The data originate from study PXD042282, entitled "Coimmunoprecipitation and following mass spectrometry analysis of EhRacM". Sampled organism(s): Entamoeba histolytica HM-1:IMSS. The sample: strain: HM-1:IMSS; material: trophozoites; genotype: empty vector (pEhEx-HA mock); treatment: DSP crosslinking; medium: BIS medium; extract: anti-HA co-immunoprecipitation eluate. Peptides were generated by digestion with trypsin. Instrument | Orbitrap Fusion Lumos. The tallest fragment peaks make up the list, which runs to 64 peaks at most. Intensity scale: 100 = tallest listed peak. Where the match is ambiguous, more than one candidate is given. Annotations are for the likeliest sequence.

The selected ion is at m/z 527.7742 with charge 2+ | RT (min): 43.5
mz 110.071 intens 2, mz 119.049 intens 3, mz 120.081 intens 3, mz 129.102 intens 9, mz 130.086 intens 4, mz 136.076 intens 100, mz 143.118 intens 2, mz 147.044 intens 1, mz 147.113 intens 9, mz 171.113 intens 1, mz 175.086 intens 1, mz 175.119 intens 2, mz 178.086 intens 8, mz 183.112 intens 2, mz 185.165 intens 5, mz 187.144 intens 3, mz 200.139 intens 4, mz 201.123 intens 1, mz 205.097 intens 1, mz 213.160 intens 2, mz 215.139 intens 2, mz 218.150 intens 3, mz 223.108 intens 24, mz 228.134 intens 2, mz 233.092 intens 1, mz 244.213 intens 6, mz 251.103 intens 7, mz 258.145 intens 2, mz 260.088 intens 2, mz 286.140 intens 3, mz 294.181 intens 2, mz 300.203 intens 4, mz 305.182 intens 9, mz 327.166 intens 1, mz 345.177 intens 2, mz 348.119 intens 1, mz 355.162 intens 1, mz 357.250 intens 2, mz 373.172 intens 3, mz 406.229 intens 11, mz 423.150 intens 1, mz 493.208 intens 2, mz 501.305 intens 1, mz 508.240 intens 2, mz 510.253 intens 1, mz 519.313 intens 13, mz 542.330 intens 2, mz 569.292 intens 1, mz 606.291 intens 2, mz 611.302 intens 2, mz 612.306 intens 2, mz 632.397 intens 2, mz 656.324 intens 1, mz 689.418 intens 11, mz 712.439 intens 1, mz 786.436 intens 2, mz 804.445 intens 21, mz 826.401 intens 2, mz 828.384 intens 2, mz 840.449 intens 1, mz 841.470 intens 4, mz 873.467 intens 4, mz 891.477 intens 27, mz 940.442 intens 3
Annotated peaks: y1+ (147.113); y2+ (218.150); y3+ (305.182); y4+ (406.229); y5+ (519.313); y6+ (632.397); y7+ (689.418); y8+ (804.445); y9+ (891.477); b2+ (251.103); b4+ (423.150); y1-H2O+ (129.102); y1-NH3+ (130.086); y2-H2O+ (200.139); y2-NH3+ (201.123); y5-H2O+ (501.305); y8-H2O+ (786.436); y9-H2O+ (873.467); b2-H2O+ (233.092); b3-H2O+ (348.119); a2+ (223.108); internal GI-CO (143.118); internal GI (171.113); internal LT-CO (187.144); internal LT (215.139); internal SDG (260.088); internal DGI (286.140); internal SDGI (373.172); immonium Y (136.076)
Candidate: YSDGILTSAK
Reliability: 0.99
Close rivals: nothing close
Modifications: none; Molecular formula: C46H75N11O17; Calculated mass: 1053.5342 Da; Mass error: -0.4 ppm; Explained intensity: 78%; Backbone bonds with an ion: 9 of 9; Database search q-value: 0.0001; Protein's organism: Entamoeba histolytica